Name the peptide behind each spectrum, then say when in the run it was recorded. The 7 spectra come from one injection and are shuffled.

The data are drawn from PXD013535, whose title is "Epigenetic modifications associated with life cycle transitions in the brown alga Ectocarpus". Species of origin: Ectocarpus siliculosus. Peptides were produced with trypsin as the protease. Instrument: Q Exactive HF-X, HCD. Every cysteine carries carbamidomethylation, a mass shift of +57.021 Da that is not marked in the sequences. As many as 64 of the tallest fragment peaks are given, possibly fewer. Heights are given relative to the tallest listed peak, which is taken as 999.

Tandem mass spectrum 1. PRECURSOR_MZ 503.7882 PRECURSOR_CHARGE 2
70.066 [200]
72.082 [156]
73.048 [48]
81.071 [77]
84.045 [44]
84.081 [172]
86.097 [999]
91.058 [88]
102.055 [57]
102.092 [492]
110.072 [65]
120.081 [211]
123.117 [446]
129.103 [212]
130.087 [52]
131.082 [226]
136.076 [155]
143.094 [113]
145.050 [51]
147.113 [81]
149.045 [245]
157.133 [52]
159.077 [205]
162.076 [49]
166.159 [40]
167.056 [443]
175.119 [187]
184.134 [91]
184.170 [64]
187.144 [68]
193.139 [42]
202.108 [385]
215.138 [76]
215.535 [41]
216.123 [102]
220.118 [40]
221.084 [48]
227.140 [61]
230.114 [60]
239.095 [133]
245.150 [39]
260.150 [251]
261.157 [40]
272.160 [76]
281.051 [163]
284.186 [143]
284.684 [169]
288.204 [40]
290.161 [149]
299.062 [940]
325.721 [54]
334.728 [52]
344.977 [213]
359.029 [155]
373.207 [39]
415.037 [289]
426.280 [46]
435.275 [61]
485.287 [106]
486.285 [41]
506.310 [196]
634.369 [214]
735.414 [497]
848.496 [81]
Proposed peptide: SAITQAFLR
Est. probability: 99%
What each peak is: 175.119: y1, 288.204: y2, 435.275: y3, 506.310: y4, 634.369: y5, 735.414: y6, 848.496: y7, 159.077: b2, 272.160: b3, 373.207: b4, 131.082: a2, 84.045: Q-NH3 immonium, 86.097: L/I immonium, 120.081: F immonium
tR = 54.9 min

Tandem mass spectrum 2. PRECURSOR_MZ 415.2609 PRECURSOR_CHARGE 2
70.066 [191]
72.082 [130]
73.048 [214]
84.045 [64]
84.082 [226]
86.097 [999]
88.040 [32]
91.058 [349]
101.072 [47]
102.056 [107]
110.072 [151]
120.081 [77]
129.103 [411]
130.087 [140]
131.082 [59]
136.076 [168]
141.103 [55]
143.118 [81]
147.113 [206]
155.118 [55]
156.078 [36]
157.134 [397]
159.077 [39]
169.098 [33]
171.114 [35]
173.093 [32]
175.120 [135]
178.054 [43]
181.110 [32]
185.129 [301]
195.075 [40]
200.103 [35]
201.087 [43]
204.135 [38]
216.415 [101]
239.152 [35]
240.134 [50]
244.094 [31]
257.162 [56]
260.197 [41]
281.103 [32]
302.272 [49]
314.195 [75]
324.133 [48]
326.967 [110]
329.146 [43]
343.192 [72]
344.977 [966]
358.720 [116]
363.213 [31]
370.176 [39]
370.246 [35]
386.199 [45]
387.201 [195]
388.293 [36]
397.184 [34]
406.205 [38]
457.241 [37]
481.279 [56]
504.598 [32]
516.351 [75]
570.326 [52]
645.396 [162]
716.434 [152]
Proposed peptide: LAEQKIK
Est. probability: 99%
What each peak is: 147.113: y1, 260.197: y2, 388.293: y3, 516.351: y4, 645.396: y5, 716.434: y6, 358.720: y6(2+), 185.129: b2, 570.326: b5, 129.103: y1-H2O, 130.087: y1-NH3, 314.195: y5-H2O(2+), 157.134: a2, 329.146: int AEQ, 370.246: int QKI, 457.241: int AEQK, 84.045: E-H2O immonium, 84.082: K-NH3 immonium, 86.097: L/I immonium, 101.072: Q immonium, 102.056: E immonium
tR = 18.8 min

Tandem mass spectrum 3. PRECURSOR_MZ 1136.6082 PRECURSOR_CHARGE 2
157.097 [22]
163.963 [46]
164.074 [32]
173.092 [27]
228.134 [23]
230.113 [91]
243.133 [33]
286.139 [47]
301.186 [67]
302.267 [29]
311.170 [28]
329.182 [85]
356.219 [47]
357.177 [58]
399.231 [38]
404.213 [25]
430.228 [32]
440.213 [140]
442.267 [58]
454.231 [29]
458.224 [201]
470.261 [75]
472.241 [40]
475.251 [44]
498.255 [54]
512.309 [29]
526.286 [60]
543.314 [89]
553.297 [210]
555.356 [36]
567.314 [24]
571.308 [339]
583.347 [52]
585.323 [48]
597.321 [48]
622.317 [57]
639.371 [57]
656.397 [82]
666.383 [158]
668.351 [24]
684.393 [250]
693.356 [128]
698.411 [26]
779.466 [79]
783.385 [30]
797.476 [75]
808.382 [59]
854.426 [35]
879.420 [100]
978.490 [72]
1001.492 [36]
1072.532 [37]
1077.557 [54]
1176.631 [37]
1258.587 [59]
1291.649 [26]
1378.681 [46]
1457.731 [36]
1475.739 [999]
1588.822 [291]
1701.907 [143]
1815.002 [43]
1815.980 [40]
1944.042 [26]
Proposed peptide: TAGVEIILPSDVVVADAFAADAK
Est. probability: 99%
What each peak is: 404.213: y4, 475.251: y5, 622.317: y6, 693.356: y7, 808.382: y8, 879.420: y9, 978.490: y10, 1077.557: y11, 1176.631: y12, 1291.649: y13, 1378.681: y14, 1475.739: y15, 1588.822: y16, 1701.907: y17, 1815.002: y18, 1944.042: y19, 173.092: b2, 230.113: b3, 329.182: b4, 458.224: b5, 571.308: b6, 684.393: b7, 797.476: b8, 1457.731: y15-H2O, 311.170: b4-H2O, 440.213: b5-H2O, 553.297: b6-H2O, 666.383: b7-H2O, 779.466: b8-H2O, 301.186: a4, 430.228: a5, 543.314: a6, 656.397: a7, 157.097: int GV, 228.134: int AGV, 243.133: int EI, 286.139: int GVE, 356.219: int EII, 357.177: int AGVE, 498.255: int PSDVV, 597.321: int PSDVVV
tR = 97.9 min

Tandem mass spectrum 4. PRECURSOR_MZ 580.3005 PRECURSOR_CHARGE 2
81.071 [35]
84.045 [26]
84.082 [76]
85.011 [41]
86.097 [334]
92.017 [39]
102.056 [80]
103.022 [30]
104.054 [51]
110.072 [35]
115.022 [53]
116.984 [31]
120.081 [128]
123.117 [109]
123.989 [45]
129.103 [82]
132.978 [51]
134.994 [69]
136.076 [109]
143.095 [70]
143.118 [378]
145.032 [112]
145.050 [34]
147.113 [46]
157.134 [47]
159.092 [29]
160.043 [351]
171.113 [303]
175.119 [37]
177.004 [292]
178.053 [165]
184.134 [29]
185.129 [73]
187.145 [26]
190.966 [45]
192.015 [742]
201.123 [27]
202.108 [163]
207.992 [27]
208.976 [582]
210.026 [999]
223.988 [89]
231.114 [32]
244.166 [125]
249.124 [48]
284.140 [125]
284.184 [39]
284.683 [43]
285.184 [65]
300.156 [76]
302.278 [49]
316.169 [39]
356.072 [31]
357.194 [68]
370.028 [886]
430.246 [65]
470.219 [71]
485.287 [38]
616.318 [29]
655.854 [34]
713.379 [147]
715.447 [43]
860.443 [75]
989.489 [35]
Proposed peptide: GLEFPWWPK
Est. probability: 99%
What each peak is: 147.113: y1, 244.166: y2, 430.246: y3, 713.379: y5, 357.194: y5(2+), 860.443: y6, 989.489: y7, 171.113: b2, 300.156: b3, 129.103: y1-H2O, 143.118: a2, 470.219: int PWW, 84.045: E-H2O immonium, 84.082: K-NH3 immonium, 86.097: L/I immonium, 102.056: E immonium, 120.081: F immonium, 159.092: W immonium
tR = 88.4 min

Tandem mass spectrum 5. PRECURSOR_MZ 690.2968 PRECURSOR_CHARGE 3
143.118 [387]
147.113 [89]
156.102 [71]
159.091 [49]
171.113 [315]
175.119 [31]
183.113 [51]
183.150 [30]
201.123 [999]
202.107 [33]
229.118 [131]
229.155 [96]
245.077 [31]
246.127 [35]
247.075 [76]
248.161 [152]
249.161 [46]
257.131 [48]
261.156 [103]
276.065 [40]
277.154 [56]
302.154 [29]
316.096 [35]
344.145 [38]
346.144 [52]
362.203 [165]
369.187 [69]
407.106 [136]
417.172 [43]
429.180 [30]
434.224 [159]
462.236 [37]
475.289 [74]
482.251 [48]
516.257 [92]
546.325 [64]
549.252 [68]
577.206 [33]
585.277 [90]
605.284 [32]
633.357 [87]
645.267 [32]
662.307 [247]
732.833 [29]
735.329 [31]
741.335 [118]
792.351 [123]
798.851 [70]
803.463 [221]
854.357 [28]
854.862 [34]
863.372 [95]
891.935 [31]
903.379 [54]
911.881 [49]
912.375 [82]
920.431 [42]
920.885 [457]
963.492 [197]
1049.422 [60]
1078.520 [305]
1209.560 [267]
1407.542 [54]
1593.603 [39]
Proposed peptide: DIDEDEREFQGWDGETK
Est. probability: 99%
What each peak is: 147.113: y1, 248.161: y2, 434.224: y4, 549.252: y5, 735.329: y6, 792.351: y7, 741.335: y12(2+), 798.851: y13(2+), 863.372: y14(2+), 920.885: y15(2+), 229.118: b2, 344.145: b3, 903.379: y8-NH3, 854.862: y14-NH3(2+), 911.881: y15-H2O(2+), 912.375: y15-NH3(2+), 201.123: a2, 245.077: int DE, 159.091: W immonium
Probably mixed in: AVMDCLGSALTNK, charge 2, m/z 690.34; its peaks: 171.113: b2, 261.156: y2, 302.154: b3, 362.203: y3, 475.289: y4, 546.325: y5, 633.357: y6, 803.463: y8, 963.492: y9, 1078.520: y10, 1209.560: y11
tR = 59.2 min

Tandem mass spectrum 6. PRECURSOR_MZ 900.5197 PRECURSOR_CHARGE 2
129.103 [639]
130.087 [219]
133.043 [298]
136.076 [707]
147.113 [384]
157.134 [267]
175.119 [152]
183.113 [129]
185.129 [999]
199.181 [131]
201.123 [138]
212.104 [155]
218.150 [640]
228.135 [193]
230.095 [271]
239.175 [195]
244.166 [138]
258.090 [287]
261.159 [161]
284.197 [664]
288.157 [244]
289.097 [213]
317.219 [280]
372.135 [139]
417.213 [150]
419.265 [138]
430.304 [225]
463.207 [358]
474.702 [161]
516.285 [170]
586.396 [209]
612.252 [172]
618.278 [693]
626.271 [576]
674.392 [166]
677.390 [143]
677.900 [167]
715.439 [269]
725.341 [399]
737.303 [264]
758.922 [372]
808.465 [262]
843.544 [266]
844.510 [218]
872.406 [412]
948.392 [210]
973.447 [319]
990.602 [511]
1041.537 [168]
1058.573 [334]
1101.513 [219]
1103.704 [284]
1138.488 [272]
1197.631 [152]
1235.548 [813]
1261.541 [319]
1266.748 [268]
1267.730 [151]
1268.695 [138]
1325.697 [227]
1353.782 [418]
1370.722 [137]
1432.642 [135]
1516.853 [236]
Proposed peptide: LAVYSYLFKEGVLVAK
Est. probability: 99%
What each peak is: 147.113: y1, 218.150: y2, 317.219: y3, 430.304: y4, 586.396: y6, 715.439: y7, 843.544: y8, 990.602: y9, 1266.748: y11, 1353.782: y12, 677.390: y12(2+), 1516.853: y13, 758.922: y13(2+), 808.465: y14(2+), 185.129: b2, 284.197: b3, 1370.722: b12, 129.103: y1-H2O, 130.087: y1-NH3, 201.123: y2-NH3, 516.285: b5-H2O, 1197.631: b10-NH3, 157.134: a2, 261.159: int LF, 136.076: Y immonium
tR = 76.8 min

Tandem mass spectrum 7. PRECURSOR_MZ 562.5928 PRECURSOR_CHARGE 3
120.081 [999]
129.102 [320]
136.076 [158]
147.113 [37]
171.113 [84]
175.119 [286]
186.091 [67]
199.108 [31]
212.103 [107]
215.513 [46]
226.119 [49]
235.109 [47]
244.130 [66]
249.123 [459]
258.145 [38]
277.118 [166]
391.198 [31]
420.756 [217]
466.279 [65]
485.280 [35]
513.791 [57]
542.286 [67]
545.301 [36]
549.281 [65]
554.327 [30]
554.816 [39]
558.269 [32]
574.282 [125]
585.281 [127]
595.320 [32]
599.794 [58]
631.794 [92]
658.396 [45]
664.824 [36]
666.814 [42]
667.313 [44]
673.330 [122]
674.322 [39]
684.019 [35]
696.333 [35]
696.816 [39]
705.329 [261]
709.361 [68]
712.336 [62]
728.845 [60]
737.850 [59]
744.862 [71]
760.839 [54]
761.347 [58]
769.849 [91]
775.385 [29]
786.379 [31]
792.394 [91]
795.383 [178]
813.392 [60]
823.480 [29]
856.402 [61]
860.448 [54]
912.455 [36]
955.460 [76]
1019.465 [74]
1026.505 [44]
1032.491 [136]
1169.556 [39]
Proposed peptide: FEFDKYM[+15.9949]NEYKR
Est. probability: 99%
What each peak is: 175.119: y1, 466.279: y3, 595.320: y4, 709.361: y5, 856.402: y6, 1019.465: y7, 574.282: y8(2+), 631.794: y9(2+), 705.329: y10(2+), 769.849: y11(2+), 277.118: b2, 667.313: b5, 955.460: y7-CH4SO, 542.286: y8-CH4SO(2+), 599.794: y9-CH4SO(2+), 673.330: y10-CH4SO(2+), 696.333: y10-H2O(2+), 696.816: y10-NH3(2+), 737.850: y11-CH4SO(2+), 760.839: y11-H2O(2+), 761.347: y11-NH3(2+), 249.123: a2, 244.130: int DK, 391.198: int FDK, 120.081: F immonium, 136.076: Y immonium
tR = 40.9 min